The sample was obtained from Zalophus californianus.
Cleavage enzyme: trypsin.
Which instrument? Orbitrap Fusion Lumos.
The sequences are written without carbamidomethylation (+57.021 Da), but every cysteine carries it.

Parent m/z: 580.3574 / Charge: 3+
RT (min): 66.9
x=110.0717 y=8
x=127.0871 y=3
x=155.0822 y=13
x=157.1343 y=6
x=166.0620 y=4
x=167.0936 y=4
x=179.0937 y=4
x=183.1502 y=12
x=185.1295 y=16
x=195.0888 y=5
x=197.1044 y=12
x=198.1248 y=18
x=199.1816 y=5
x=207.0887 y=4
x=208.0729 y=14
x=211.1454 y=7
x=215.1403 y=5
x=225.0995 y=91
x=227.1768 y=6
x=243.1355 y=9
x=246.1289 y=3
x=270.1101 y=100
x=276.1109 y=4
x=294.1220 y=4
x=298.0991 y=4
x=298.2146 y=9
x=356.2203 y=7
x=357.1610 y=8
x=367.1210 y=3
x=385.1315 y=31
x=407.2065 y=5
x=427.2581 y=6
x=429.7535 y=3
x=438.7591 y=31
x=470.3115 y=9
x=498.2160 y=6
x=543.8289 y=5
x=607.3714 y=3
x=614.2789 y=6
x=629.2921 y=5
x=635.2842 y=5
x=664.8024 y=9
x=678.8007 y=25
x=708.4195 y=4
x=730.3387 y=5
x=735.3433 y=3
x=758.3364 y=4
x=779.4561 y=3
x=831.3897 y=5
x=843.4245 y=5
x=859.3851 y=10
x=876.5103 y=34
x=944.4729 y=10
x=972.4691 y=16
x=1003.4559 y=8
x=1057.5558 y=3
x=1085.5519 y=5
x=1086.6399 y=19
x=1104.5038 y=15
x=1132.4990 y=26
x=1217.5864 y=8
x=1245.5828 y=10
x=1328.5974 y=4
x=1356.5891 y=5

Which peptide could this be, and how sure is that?
IALLEIPLPATHPVVR (prob. 99%)

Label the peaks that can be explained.
110.07  imm. H
157.13  a2
185.13  b2
298.21  b3
356.22  internal-LLE
407.21  internal-PATH
427.26  internal-ALLE
429.75  y8-H2O^2
438.76  y8^2
470.31  y4
543.83  y10^2
607.37  y5
708.42  y6
779.46  y7
876.51  y8
1086.64  y10

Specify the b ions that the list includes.
b2 and b3.

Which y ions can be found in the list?
y4, y5, y6, y7, y8 and y10.